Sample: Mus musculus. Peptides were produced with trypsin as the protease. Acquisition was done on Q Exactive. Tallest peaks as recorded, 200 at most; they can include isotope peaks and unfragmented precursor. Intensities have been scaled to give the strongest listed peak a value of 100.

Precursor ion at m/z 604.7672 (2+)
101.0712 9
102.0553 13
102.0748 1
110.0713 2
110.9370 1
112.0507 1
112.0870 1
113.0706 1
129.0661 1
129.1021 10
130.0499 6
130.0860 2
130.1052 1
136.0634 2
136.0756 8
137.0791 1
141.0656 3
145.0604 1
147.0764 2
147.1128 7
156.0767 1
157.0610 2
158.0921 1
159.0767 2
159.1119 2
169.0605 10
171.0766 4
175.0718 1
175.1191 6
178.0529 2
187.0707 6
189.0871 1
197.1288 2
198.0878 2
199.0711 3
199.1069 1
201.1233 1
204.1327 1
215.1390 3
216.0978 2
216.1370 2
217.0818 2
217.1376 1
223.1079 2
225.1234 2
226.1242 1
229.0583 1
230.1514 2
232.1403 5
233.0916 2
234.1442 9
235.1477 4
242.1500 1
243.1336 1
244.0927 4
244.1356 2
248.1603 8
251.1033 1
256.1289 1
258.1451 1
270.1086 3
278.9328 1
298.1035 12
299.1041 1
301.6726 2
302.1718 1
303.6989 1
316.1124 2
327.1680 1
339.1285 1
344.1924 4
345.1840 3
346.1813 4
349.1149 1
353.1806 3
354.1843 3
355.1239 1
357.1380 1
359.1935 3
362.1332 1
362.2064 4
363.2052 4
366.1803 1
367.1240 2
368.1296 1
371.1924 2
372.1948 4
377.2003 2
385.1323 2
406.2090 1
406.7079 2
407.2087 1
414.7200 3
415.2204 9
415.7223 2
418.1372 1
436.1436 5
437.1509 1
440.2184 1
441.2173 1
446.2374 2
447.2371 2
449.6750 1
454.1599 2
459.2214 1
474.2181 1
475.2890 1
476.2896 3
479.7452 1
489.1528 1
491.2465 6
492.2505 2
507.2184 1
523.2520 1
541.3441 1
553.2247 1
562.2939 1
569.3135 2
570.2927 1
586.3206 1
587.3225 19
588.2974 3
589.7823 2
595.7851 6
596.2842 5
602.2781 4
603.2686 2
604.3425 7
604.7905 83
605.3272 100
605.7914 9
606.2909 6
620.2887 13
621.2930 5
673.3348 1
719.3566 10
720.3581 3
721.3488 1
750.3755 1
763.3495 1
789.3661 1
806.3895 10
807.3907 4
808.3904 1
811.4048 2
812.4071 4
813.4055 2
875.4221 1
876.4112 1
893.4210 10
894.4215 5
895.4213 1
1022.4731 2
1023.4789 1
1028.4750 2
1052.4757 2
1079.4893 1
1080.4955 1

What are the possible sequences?
* EGESSVENETK (high, 99%)

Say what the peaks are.
* 102.0553 = a1
* 129.1021 = y1-H2O
* 130.0860 = y1-NH3
* 130.1052 = y1-H2O M+1
* 147.1128 = y1
* 159.0767 = a2
* 169.0605 = b2-H2O
* 187.0707 = b2
* 230.1514 = y2-H2O
* 248.1603 = y2
* 298.1035 = b3-H2O
* 299.1041 = b3-H2O M+1
* 316.1124 = b3
* 359.1935 = y3-H2O
* 377.2003 = y3
* 385.1323 = b4-H2O
* 474.2181 = y4-NH3
* 491.2465 = y4
* 492.2505 = y4 M+1
* 602.2781 = y5-H2O
* 620.2887 = y5
* 621.2930 = y5 M+1
* 719.3566 = y6
* 720.3581 = y6 M+1
* 789.3661 = y7-NH3
* 806.3895 = y7
* 807.3907 = y7 M+1
* 808.3904 = y7 M+2
* 893.4210 = y8
* 894.4215 = y8 M+1
* 895.4213 = y8 M+2
* 1022.4731 = y9
* 1023.4789 = y9 M+1
* 1079.4893 = y10
* 1080.4955 = y10 M+1

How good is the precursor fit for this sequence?
m/z calculated: 604.7675. Resulting error: -0.5 ppm.